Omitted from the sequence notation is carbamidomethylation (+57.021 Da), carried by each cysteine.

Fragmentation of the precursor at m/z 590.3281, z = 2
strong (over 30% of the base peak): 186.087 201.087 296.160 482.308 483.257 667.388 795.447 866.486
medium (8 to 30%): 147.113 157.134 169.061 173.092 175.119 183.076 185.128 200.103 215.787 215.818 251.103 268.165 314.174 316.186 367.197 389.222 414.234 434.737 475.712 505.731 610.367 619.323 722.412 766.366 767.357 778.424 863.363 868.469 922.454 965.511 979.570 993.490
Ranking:
1. EALAQGQPPLR, probability 99%
Modified residues: none
Formula: C51H86N16O16
Monoisotopic mass: 1178.6408 Da
Precursor mass error: +0.7 ppm
Explained intensity: 62%
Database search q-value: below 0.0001
Species: Bos taurus
Residues the ladder does not order: E1-A2, P8-L10
Marked peaks:
175.119 → y1
482.308 → y4
610.367 → y5
667.388 → y6
795.447 → y7
866.486 → y8
979.570 → y9
201.087 → b2
314.174 → b3
778.424 → y7-17
183.076 → b2-18
296.160 → b3-18
367.197 → b4-18
173.092 → a2
157.134 → internal AL-28
185.128 → internal AL
186.087 → internal QG
200.103 → internal AQ

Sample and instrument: Organism: Bos taurus. Experimental condition: material: testes parenchyma. The peptides come from proteins digested with trypsin. Instrument = Q Exactive; fragmentation = HCD.